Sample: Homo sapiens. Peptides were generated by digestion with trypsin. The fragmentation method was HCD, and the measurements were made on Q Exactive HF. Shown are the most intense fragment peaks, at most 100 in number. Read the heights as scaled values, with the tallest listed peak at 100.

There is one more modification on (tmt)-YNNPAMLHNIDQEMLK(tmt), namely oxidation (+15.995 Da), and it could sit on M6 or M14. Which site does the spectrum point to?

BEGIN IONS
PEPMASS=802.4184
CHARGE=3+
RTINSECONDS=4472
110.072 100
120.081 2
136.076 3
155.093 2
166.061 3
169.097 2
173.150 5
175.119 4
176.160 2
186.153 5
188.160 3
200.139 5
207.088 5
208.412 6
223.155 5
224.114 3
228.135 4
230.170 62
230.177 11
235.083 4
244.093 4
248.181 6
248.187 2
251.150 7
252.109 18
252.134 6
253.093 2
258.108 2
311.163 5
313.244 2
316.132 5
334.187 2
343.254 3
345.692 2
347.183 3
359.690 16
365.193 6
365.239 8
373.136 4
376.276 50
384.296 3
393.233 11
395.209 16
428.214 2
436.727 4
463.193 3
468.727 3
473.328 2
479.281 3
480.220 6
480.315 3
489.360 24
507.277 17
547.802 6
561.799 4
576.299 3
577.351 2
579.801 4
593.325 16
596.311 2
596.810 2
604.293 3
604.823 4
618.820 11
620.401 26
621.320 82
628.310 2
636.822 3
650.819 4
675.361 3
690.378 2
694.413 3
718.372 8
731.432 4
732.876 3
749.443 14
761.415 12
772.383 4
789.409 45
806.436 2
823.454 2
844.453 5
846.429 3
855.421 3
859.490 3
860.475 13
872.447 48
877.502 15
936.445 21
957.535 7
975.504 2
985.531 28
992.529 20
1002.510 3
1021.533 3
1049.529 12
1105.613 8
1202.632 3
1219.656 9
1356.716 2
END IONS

M6 is the site: (tmt)-YNNPAM(ox)LHNIDQEMLK(tmt). M6 accounts for y3 at 620.401, b6 at 936.445 and y6 at 992.529, which M14 cannot do.

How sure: almost certain
Peak labels: 110.072 H immonium, 136.076 Y immonium, 169.097 internal-PA, 200.139 internal-NI-CO, 223.155 internal-LH-CO, 224.114 internal-HN-CO, 228.135 internal-NI, 230.170 cleaved tag, 244.093 internal-DQ, 251.150 internal-LH, 252.109 internal-HN, 258.108 internal-QE, 316.132 internal-PAM(ox), 365.193 internal-LHN, 365.239 a1, 373.136 internal-DQE, 376.276 y1, 393.233 b1, 479.281 a2, 480.220 internal-HNID, 489.360 y2, 507.277 b2, 593.325 a3, 604.293 b3-NH3, 620.401 y3, 621.320 b3, 650.819 b9++, 690.378 a4, 718.372 b4, 731.432 y4-H2O, 749.443 y4, 761.415 a5, 772.383 b5-NH3, 789.409 b5, 859.490 y5-H2O, 860.475 y5-NH3, 872.447 b6-CH4SO, 877.502 y5, 936.445 b6, 975.504 y6-NH3, 985.531 b7-CH4SO, 992.529 y6, 1021.533 a7, 1049.529 b7, 1105.613 y7, 1202.632 y8-NH3, 1219.656 y8, 1356.716 y9